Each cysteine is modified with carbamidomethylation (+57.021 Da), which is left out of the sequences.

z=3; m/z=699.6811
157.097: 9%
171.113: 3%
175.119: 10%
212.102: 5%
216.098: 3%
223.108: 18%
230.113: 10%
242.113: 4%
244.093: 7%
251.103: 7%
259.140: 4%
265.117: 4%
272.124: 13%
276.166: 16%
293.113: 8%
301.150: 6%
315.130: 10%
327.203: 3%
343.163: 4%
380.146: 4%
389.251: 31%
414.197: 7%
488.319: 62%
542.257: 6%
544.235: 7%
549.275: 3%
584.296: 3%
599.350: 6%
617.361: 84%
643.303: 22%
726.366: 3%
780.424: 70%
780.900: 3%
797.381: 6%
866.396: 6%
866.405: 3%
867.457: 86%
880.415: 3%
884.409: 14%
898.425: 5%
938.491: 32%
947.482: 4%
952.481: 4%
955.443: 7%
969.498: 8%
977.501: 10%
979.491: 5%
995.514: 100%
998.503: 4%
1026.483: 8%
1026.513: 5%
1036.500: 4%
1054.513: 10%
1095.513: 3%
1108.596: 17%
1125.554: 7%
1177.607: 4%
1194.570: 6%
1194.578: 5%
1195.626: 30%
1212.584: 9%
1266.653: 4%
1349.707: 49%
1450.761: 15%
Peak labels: no ion series assigned
Likeliest peptide: unidentified
Neutral mass: 2096.021 Da

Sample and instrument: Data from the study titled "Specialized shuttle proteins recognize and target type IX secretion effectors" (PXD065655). Sample species: Flavobacterium johnsoniae. Sample details: strain: CJ1827 (streptomycin-resistant derivative of ATCC 17061); material: cell lysate; medium: Casitone Yeast Extract (CYE); extract: anti-GFP co-immunoprecipitation after DSSO cross-linking. The protease here was trypsin. Measured on Q Exactive Plus. Multiply charged fragments may be listed at their singly charged m/z, since the data were charge-deconvoluted.